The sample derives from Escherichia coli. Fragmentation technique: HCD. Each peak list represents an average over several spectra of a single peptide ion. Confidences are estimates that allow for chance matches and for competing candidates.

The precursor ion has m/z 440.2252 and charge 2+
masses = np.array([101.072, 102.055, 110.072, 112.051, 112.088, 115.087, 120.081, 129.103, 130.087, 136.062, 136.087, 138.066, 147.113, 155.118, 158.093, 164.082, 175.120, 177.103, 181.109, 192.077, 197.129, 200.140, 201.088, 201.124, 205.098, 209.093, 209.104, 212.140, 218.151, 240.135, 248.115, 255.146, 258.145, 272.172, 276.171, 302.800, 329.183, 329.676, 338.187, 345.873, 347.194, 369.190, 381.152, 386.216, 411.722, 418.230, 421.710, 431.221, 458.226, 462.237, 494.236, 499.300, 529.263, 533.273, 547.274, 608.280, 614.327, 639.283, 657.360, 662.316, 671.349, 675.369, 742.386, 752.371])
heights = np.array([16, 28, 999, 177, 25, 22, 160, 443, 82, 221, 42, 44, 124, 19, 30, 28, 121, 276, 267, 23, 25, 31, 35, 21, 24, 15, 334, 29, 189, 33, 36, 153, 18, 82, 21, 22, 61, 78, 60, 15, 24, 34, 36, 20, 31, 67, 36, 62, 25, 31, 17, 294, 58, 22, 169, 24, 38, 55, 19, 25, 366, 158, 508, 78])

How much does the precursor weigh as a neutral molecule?
From (m/z − 1.00728) × 2 we get 878.436 Da.

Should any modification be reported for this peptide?
No modifications to list.

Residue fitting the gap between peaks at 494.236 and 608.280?
A difference of 114.044 is observed; it matches asparagine (N), residue mass 114.043.

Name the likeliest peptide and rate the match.
HAGDLNPR
Confidence: almost certain

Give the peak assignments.
110.072: immonium H
112.088: immonium R-NH3
158.093: y1-NH3
175.120: y1
181.109: a2
209.104: b2
248.115: b3-H2O
255.146: y2-NH3
272.172: y2
369.190: y3-NH3
381.152: b4
386.216: y3
431.221: prec-H2O++
494.236: b5
499.300: y4
608.280: b6
614.327: y5
671.349: y6
742.386: y7

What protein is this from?
Thiol:disulfide interchange protein DsbE (dsbE, P0AA86), residues 159 to 166.

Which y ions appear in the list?
y1, y2, y3, y4, y5, y6 and y7.